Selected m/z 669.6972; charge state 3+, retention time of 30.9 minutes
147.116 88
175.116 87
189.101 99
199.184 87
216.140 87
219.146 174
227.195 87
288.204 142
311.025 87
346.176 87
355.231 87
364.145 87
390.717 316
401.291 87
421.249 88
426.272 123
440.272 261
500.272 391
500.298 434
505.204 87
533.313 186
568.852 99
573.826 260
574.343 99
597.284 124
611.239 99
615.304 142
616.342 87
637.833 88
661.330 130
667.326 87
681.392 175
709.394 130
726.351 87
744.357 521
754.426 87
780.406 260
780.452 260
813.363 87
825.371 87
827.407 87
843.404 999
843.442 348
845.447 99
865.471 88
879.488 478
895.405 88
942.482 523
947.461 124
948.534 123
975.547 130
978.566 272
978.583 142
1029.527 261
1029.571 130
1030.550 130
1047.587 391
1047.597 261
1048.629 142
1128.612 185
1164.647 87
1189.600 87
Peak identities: y1 175.116, y2 288.204, internal AIAV 355.231, b8++ 390.717, y4 500.272, b11++ 533.313, b12-H2O++ 573.826, y5-H2O 597.284, y5 615.304, b7 709.394, y6-H2O 726.351, y6 744.357, y7 843.404, b9 879.488, y8 942.482, b10 978.566, y9 1029.527, b11-H2O 1047.597, y10 1128.612, b12 1164.647
Top hit: VRDGPAIAVVSVVEDPDLR (almost certain)
PTMs: none
Precursor mass error: -4.9 ppm
Intensity explained: 49%
Backbone bonds with an ion: 11 of 18
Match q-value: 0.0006
Taxon: Opisthorchis viverrini
Measured neutral mass: 2006.070 Da

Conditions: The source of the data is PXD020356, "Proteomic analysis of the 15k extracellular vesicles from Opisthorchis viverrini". The sample originates from Opisthorchis viverrini. The sample: material: extracellular vesicles pelleting at 15,000 g (microvesicles); extract: EV cargo (luminal) proteins. Proteolytic enzyme: trypsin. The experiment used TripleTOF 6600 as its mass spectrometer.